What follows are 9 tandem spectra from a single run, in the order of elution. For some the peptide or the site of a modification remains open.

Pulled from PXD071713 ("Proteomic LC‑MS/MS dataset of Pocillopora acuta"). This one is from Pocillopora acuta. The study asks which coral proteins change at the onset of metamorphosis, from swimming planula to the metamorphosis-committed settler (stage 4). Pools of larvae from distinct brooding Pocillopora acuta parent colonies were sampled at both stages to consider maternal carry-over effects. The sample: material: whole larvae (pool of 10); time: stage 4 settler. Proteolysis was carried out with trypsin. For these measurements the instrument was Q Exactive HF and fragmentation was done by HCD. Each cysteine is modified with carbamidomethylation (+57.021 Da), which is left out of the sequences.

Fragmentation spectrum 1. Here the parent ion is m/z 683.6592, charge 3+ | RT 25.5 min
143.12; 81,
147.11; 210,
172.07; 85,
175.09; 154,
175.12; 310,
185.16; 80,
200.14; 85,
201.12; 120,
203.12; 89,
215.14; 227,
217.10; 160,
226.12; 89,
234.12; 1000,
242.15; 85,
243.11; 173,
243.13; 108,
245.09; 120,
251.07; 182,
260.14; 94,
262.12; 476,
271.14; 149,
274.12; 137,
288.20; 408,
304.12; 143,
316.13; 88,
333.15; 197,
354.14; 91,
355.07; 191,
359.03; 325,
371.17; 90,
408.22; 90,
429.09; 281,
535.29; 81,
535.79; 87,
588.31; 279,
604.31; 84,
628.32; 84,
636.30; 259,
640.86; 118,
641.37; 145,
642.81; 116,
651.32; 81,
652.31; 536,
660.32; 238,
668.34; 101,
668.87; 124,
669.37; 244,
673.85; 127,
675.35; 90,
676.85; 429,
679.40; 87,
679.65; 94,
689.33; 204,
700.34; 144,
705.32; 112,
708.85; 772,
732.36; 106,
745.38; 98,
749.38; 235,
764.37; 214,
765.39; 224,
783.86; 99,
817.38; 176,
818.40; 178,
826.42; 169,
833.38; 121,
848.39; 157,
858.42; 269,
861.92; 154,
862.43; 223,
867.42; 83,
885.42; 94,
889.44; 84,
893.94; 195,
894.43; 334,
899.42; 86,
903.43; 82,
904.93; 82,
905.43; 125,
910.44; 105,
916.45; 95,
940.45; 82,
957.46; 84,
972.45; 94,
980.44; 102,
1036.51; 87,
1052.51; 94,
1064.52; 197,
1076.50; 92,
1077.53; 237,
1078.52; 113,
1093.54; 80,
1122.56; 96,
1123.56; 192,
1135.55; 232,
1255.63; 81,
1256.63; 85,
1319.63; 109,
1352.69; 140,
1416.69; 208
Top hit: unassigned

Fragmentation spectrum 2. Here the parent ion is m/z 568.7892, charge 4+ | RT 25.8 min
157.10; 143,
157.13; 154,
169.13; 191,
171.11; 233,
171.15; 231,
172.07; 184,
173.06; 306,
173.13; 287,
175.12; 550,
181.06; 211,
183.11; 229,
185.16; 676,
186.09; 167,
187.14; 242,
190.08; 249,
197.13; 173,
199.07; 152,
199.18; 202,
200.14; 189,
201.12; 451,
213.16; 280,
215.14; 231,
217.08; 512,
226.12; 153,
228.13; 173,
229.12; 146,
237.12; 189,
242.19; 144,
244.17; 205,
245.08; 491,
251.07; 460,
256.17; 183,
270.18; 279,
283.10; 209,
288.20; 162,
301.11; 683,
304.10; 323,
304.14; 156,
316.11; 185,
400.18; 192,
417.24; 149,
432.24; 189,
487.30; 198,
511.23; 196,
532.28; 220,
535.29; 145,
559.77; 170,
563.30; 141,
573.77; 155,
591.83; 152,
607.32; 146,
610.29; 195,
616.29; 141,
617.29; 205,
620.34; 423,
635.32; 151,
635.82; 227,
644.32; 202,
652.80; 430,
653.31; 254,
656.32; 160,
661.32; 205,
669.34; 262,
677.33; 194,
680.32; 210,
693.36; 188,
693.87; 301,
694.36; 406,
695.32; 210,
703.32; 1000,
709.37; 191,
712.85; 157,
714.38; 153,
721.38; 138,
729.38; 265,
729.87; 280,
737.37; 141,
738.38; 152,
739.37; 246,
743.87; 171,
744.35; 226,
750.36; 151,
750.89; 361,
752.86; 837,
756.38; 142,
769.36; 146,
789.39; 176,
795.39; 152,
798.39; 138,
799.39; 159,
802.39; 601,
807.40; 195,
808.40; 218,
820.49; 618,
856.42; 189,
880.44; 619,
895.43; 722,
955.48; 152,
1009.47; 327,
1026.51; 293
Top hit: N(deam)GQVIGVVVTASHNPEHDNGVK (moderate); alternatively NGQ(deam)VIGVVVTASHNPEHDNGVK (very low)
Same sequence; the site is what is uncertain.
Source protein: Phosphoacetylglucosamine mutase (PMEA_00010693, A0AAU9VSI4)
Interpreted peaks, assuming the first: 173.06 [b2]; 256.17 [internal GVV]; 270.18 [internal VIG]; 283.10 [b3-H2O]; 301.11 [b3]; 400.18 [b4]; 417.24 [y4]; 532.28 [y5]; 573.77 [y10^2]; 617.29 [y11^2]; 652.80 [y12^2]; 669.34 [y6]; 703.32 [y13^2]; 729.38 [b15-NH3^2]; 729.87 [b15-NH3^2 M+1]; 744.35 [y14-NH3^2]; 752.86 [y14^2]; 798.39 [y7]; 802.39 [y15^2]; 880.44 [y17^2]; 895.43 [y8]; 1009.47 [y9]

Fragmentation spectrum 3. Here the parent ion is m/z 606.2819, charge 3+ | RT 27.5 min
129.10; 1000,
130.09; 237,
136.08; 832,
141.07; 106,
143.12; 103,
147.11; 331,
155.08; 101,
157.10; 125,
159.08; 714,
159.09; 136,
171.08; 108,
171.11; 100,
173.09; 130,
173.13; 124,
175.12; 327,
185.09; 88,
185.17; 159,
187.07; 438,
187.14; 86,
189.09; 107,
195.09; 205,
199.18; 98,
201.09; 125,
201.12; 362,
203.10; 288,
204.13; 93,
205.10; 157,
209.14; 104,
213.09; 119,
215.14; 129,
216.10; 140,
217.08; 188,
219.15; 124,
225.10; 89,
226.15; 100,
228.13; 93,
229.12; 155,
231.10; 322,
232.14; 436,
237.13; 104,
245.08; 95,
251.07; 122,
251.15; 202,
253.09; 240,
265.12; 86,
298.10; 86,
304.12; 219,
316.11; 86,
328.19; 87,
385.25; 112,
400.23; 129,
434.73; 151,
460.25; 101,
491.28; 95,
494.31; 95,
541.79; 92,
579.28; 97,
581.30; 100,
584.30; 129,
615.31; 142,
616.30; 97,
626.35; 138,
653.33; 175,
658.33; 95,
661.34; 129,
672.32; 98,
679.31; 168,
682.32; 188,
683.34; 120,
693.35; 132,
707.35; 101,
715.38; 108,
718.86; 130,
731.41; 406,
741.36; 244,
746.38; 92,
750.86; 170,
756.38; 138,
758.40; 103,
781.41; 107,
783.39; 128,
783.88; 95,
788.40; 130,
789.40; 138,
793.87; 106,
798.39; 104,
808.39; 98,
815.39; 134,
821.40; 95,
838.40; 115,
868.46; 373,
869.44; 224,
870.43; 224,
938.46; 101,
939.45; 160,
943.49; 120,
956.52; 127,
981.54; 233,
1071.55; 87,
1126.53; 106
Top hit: DAEDAM(ox)DALHGTIIDGR isolated at M+1 (very high)
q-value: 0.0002
Source protein: RRM domain-containing protein (PMEA_00026167, A0AAU9VVU1)
Interpreted peaks: 159.08 [a2]; 175.12 [y1]; 187.07 [b2]; 232.14 [y2]; 298.10 [b3-H2O]; 316.11 [b3]; 434.73 [y8^2]; 460.25 [y4]; 491.28 [y9^2]; 584.30 [y11^2]; 661.34 [y13-CH4SO^2]; 693.35 [y13^2]; 718.86 [y14-CH4SO^2]; 731.41 [y7]; 750.86 [y14^2]; 815.39 [y15^2]; 868.46 [y8]; 981.54 [y9]

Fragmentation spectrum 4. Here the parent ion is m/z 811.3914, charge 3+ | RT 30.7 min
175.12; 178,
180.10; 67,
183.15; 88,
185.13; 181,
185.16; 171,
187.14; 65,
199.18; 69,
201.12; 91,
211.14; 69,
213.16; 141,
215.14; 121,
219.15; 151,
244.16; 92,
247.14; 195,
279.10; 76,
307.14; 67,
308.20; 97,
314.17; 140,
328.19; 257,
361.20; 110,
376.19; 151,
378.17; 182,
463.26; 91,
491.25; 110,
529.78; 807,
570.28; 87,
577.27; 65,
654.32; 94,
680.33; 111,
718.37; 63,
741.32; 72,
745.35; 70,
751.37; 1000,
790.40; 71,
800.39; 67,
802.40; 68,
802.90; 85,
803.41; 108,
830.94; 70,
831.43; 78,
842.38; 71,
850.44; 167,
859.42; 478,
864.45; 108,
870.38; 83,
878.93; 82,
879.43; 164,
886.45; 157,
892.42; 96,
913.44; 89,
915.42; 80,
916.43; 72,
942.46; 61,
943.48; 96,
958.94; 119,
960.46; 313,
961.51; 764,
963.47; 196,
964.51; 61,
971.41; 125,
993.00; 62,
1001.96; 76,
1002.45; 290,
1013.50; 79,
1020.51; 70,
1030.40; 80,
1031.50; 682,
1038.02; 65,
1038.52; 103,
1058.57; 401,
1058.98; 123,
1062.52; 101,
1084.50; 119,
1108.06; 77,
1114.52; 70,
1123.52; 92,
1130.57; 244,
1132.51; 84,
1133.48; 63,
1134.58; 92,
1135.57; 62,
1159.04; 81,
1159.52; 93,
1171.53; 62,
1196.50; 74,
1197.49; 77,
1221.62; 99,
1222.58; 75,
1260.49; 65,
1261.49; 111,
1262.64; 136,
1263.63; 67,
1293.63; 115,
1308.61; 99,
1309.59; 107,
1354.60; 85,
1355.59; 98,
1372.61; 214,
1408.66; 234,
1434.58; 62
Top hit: LM(ox)DDLHTELSSNPPLPGSYTAR isolated at M+2 (high)
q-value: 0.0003
Interpreted peaks: 175.12 [y1]; 308.20 [internal PPL]; 376.19 [y7^2]; 529.78 [y10^2]; 577.27 [b10-H2O^2]; 654.32 [y6]; 741.32 [b6]; 751.37 [y7]; 842.38 [b7]; 864.45 [y8]; 961.51 [y9]; 971.41 [b8]; 1058.57 [y10]; 1084.50 [b9]; 1159.04 [y21^2]; 1171.53 [b10]; 1308.61 [b12-CH4SO]; 1354.60 [b12-H2O]; 1355.59 [b12-NH3]; 1372.61 [b12]

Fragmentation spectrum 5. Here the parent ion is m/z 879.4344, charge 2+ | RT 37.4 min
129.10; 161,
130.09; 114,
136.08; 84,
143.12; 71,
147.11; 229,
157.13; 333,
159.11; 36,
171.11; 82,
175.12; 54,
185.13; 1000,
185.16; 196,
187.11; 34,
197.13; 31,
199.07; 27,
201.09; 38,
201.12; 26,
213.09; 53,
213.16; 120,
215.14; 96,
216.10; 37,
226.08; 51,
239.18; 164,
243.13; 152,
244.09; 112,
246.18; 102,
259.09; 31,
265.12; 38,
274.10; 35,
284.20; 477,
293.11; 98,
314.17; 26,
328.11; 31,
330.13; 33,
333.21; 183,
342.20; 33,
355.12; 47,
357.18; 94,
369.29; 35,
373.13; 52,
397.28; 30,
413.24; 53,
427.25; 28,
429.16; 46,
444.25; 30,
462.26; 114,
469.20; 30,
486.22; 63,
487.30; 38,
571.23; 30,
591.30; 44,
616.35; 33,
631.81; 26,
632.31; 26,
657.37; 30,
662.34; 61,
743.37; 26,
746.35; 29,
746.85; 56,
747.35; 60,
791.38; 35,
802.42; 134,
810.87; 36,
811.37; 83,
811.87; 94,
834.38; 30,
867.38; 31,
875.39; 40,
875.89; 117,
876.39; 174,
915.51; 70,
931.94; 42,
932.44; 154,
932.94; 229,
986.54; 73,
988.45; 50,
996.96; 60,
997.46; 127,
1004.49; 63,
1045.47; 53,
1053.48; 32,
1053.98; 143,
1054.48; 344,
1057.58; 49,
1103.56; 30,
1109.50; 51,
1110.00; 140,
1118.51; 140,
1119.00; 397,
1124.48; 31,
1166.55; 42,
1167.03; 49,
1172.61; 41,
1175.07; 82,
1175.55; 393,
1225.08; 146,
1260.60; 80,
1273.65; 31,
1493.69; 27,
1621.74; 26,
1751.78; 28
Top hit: YEITFVGIDGEEVASK isolated at M+1 (low)
Interpreted peaks: 129.10 [y1-H2O]; 130.09 [y1-NH3]; 136.08 [imm(Y)]; 147.11 [y1]; 265.12 [a2]; 293.11 [b2]; 662.34 [y6]; 834.38 [y8]; 1004.49 [y10]; 1103.56 [y11]

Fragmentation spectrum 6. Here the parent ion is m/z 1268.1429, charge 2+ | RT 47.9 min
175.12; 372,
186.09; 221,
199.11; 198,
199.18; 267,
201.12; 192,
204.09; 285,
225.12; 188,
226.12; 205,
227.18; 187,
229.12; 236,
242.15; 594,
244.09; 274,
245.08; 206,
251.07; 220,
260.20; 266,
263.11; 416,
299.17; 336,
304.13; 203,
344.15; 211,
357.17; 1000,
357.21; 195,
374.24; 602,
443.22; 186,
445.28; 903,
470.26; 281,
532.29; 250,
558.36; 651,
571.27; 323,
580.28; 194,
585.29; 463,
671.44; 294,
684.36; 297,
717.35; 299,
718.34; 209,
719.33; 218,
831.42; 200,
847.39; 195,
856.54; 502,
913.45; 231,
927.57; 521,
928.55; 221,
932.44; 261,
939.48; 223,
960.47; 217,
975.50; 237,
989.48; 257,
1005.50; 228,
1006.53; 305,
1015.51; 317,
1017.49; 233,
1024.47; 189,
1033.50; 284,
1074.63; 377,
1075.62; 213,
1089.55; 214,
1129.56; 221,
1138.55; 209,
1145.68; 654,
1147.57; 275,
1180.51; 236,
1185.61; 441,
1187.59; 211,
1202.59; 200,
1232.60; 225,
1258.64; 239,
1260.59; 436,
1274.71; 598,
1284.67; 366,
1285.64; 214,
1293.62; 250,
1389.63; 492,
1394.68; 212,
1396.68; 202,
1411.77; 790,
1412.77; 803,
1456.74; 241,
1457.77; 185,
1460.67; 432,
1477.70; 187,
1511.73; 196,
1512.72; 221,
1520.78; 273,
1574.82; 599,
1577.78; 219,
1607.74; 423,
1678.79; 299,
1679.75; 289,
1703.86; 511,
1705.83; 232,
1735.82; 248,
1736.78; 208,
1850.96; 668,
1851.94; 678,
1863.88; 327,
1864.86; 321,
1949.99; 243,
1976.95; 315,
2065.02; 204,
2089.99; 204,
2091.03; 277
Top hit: LQDIDVFEYHEAFAGQILANLK isolated at M+1 (very high)
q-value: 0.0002
Interpreted peaks: 186.09 [internal GQ]; 199.18 [internal IL-CO]; 201.12 [internal DI-CO]; 225.12 [b2-NH3]; 227.18 [internal IL]; 229.12 [internal DI]; 242.15 [b2]; 244.09 [internal QD]; 260.20 [y2]; 299.17 [internal GQI]; 344.15 [internal DID]; 357.17 [b3]; 357.21 [y3-NH3]; 374.24 [y3]; 443.22 [internal DIDV]; 445.28 [y4]; 470.26 [b4]; 558.36 [y5]; 585.29 [b5]; 671.44 [y6]; 684.36 [b6]; 831.42 [b7]; 856.54 [y8]; 927.57 [y9]; 932.44 [b16^2]; 960.47 [b8]; 975.50 [y17^2]; 1074.63 [y10]; 1089.55 [y19^2]; 1129.56 [b20-NH3^2]; 1138.55 [y20-NH3^2]; 1145.68 [y11]; 1185.61 [b21-H2O^2]; 1202.59 [y21-NH3^2]; 1232.60 [a10]; 1258.64 [p-H2O^2]; 1260.59 [b10]; 1274.71 [y12]; 1389.63 [b11]; 1411.77 [y13]; 1412.77 [y13 M+1]; 1460.67 [b12]; 1574.82 [y14]; 1607.74 [b13]; 1678.79 [b14]; 1703.86 [y15]; 1735.82 [b15]; 1850.96 [y16]; 1863.88 [b16]; 1949.99 [y17]; 1976.95 [b17]; 2065.02 [y18]; 2089.99 [b18]

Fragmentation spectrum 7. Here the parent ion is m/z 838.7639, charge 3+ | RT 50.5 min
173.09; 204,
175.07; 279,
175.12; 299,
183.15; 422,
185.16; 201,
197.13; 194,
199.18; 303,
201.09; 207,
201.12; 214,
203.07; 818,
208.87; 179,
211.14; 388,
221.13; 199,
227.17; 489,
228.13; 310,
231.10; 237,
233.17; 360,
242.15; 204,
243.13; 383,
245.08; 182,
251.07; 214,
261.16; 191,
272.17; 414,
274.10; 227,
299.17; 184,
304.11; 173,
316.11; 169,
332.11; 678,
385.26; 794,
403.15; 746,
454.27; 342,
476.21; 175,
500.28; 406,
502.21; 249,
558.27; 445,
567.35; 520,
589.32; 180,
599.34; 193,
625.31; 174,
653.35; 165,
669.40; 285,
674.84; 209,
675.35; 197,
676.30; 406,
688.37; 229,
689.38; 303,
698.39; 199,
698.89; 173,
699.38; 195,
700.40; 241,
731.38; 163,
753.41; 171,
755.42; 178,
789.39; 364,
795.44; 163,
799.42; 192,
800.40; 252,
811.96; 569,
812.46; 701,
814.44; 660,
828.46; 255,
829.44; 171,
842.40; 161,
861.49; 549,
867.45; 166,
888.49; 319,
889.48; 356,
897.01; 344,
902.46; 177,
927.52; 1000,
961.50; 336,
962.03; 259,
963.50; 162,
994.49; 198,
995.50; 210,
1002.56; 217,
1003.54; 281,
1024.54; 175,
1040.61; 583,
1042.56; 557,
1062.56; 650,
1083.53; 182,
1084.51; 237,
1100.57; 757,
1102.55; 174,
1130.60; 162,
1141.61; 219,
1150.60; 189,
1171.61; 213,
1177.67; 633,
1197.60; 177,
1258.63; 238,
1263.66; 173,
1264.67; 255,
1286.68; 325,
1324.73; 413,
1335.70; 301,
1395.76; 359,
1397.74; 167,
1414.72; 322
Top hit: TAEFSPYVVFISAPTIIGNDNTR isolated at M+2 (high)
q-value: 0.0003
Source protein: Peripheral plasma membrane protein CASK (PMEA_00023169, A0AAU9XGE6)
Interpreted peaks: 173.09 [b2]; 175.12 [y1]; 676.30 [y6]; 789.39 [y7]; 902.46 [y8]; 994.49 [b9]; 995.50 [b9 M+1]; 1100.57 [y10]; 1171.61 [y11]; 1197.60 [y22-NH3^2]; 1258.63 [y12]

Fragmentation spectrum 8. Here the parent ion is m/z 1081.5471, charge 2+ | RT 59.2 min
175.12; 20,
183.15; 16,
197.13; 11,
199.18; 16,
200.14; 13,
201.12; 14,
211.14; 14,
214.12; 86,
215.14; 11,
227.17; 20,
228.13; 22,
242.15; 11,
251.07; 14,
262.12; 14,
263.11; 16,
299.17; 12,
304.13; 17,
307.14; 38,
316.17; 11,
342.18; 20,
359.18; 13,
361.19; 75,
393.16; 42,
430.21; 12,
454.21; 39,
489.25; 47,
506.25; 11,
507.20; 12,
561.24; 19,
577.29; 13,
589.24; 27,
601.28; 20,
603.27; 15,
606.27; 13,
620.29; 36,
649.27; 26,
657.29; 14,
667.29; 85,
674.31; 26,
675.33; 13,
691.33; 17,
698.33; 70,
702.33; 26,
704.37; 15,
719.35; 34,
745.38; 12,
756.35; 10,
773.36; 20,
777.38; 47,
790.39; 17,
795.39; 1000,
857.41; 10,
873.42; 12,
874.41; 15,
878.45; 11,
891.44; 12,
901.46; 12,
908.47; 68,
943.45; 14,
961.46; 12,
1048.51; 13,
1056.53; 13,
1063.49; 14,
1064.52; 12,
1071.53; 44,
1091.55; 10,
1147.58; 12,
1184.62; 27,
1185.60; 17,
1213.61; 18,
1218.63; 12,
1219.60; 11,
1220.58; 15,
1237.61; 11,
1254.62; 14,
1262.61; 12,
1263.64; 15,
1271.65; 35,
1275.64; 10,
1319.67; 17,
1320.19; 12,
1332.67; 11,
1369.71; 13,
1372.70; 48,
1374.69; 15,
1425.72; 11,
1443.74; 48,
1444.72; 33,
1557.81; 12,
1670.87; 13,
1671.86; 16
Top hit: VNFMNLATALYIP(ox)PFFCK (low); alternatively VNFM(ox)NLATALYIPPFFCK (very low)
Same sequence; the site is what is uncertain.
Interpreted peaks, assuming the first: 214.12 [b2]; 299.17 [internal NLA]; 307.14 [y2]; 359.18 [internal MNL]; 361.19 [b3]; 393.16 [internal NFM]; 454.21 [y3]; 507.20 [internal NFMN]; 589.24 [b5-NH3]; 601.28 [y4]; 606.27 [b5]; 698.33 [y5]; 702.33 [b6-NH3]; 719.35 [b6]; 773.36 [b7-NH3]; 790.39 [b7]; 873.42 [b8-H2O]; 874.41 [b8-NH3]; 891.44 [b8]; 901.46 [y15^2]; 1254.62 [y10-NH3]; 1271.65 [y10]; 1372.70 [y11]; 1425.72 [y12-H2O]; 1443.74 [y12]; 1670.87 [y14]; 1671.86 [y14 M+1]

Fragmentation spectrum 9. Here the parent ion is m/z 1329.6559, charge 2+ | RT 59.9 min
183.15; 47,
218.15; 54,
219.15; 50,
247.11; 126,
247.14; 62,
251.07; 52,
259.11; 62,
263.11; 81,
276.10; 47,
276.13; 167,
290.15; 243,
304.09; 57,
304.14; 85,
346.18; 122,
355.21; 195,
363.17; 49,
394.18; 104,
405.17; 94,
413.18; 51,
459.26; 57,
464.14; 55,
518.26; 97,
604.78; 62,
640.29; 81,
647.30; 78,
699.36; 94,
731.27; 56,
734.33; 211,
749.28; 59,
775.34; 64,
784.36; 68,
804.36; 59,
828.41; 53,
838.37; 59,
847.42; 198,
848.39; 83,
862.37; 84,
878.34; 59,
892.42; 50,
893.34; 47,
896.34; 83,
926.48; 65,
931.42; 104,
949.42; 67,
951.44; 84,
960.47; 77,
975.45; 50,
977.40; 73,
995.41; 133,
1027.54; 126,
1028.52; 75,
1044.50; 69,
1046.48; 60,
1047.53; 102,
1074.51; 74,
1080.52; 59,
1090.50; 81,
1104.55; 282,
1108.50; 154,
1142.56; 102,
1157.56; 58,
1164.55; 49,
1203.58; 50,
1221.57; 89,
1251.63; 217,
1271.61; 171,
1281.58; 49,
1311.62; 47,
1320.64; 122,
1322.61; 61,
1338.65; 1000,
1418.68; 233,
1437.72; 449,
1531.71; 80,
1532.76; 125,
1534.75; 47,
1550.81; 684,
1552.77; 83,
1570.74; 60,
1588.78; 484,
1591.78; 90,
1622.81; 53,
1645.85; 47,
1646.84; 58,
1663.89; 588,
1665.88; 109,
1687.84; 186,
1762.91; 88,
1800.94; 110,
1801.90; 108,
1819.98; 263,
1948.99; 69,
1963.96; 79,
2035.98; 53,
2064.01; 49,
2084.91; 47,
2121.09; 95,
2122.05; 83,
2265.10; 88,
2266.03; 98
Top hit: FVMGSGEEGVILVSFGSILSEIDDR isolated at M+2 (very high)
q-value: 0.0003
Source protein: UDP-glycosyltransferases domain-containing protein (PMEA_00010475, A0AAU9VQ92)
Interpreted peaks: 219.15 [a2]; 247.14 [b2]; 276.10 [internal MGS]; 290.15 [y2]; 405.17 [y3]; 518.26 [y4]; 647.30 [y5]; 734.33 [y6]; 847.42 [y7]; 1047.53 [y9]; 1104.55 [y10]; 1251.63 [y11]; 1320.64 [y12-H2O]; 1338.65 [y12]; 1437.72 [y13]; 1534.75 [b15-H2O]; 1550.81 [y14]; 1552.77 [b15]; 1591.78 [b16-H2O]; 1663.89 [y15]; 1819.98 [y17]